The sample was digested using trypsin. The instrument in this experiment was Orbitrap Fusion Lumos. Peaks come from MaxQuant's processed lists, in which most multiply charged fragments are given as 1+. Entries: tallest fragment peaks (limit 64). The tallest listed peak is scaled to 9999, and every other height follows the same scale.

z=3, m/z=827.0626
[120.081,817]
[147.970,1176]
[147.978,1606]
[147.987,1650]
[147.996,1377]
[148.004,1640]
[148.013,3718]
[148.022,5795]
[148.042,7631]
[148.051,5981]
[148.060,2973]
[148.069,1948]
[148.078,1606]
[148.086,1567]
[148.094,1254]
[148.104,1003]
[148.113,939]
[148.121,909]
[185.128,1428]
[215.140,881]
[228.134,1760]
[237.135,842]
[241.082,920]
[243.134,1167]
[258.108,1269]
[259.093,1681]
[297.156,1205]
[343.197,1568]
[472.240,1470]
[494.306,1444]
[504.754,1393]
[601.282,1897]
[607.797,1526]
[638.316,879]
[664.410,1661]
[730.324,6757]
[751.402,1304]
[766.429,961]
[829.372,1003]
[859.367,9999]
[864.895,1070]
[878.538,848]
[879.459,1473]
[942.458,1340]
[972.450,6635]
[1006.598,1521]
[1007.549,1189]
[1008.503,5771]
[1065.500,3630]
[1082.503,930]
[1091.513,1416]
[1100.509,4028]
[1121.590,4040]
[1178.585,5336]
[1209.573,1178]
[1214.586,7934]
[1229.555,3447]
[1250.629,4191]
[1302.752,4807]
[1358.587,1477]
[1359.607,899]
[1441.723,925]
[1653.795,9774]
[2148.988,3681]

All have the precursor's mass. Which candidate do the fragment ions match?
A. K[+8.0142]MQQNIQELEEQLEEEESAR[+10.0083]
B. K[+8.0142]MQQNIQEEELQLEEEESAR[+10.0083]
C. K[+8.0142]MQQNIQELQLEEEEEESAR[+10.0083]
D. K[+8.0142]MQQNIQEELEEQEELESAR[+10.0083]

Best fit: A
In terms of matched b and y ions, the counts are 18 for A, 14 for B, 14 for C and 12 for D.

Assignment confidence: confident, 99%
Fragment assignments: 185.128 (y1), 343.197 (y3), 472.240 (y4), 504.754 (b8++), 601.282 (y5), 638.316 (b5), 730.324 (y6), 751.402 (b6), 859.367 (y7), 864.895 (y14++), 879.459 (b7), 972.450 (y8), 1008.503 (b8), 1082.503 (y9-H2O), 1100.509 (y9), 1121.590 (b9), 1229.555 (y10), 1250.629 (b10), 1358.587 (y11)